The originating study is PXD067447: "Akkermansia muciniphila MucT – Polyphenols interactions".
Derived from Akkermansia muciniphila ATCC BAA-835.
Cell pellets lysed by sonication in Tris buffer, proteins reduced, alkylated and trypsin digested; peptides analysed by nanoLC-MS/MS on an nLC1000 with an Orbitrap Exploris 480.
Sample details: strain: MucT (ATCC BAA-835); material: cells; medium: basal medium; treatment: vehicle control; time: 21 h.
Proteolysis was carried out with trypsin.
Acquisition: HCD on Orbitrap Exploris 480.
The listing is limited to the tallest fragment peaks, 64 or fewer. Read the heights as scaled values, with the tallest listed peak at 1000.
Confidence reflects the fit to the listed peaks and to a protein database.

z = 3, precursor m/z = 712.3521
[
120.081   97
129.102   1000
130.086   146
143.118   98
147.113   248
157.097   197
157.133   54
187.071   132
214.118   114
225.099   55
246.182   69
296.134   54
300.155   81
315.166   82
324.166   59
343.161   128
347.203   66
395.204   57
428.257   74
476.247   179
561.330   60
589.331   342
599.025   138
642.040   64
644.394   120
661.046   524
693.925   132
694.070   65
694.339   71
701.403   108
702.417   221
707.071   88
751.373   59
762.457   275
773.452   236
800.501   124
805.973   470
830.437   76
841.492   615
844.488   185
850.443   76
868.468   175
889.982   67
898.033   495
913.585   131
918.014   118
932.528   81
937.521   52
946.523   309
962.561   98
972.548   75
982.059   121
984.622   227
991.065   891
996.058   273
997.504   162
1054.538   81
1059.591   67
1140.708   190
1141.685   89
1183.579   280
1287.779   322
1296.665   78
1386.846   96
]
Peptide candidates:
1. GIDGFTGANDGASGAAAILETAR | probable, 90%
Mods: none; Molecular formula: C89H143N27O34; Calculated monoisotopic mass: 2134.0291 Da; Precursor mass error: +2.5 ppm; Intensity explained: 15%; Cleavages seen: 8 of 22; Source protein: Peptidase M28 (Amuc_0134, B2ULT4); Protein positions: 130-152; Species: Akkermansia muciniphila; Measured neutral mass: 2134.034 Da
Ions assigned:
m/z 347.203: y3 +TAR
m/z 476.247: y4 +E
m/z 589.331: y5 +L
m/z 702.417: y6 +I
m/z 773.452: y7 +A
m/z 844.488: y8 +A
m/z 972.548: y10 +GA
m/z 343.161: b4
m/z 143.118: a2
m/z 315.166: a4
m/z 120.081: F immonium
Probably co-isolated: GVGELASHVFGVAISRPTLVK (3+, m/z 713.08): y1 147.113, b2 157.097, b3 214.118, y2 246.182, b8 751.373, y7 800.501, b9 850.443, y8 913.585, y9 984.622, b10 997.504, b11 1054.538, y11 1140.708, y12 1287.779, y13 1386.846